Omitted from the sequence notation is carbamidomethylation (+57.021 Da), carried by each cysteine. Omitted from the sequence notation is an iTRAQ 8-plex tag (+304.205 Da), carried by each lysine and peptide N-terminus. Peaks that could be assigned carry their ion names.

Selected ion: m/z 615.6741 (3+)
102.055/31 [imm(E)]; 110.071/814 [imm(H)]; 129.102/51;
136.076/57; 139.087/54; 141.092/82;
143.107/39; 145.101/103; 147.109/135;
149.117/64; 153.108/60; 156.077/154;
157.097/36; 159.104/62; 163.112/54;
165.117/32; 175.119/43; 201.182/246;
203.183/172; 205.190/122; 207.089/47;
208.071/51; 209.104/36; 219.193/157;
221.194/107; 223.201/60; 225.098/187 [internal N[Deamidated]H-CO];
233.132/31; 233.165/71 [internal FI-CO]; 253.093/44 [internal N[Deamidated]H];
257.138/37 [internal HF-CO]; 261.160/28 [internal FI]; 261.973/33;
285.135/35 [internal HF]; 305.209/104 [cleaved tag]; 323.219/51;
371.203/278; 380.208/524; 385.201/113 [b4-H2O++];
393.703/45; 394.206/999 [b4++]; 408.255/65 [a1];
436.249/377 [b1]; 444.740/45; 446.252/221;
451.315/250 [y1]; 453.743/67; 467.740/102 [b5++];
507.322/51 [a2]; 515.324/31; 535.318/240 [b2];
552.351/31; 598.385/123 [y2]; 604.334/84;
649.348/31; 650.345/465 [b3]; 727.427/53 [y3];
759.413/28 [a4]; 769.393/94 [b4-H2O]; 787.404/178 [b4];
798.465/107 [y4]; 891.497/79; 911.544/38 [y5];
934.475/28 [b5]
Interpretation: MVN[Deamidated]HFIAEFK
Match probability: 0.99
Elemental formula: C72[13C]14H133N19[15N]2O21S | Mass error: -6.0 ppm | Share of listed intensity explained: 57% | Observed mass: 1844.000 Da | Order not fixed by the main ion series: none

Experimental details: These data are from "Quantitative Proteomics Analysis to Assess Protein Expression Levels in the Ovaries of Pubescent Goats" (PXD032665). The origin of the sample is Capra hircus. Conditions of this sample: strain: Anhui white goat; material: ovary; itraq mix: prepubertal and pubertal ovaries. Protease used: trypsin. The instrument was Q Exactive HF.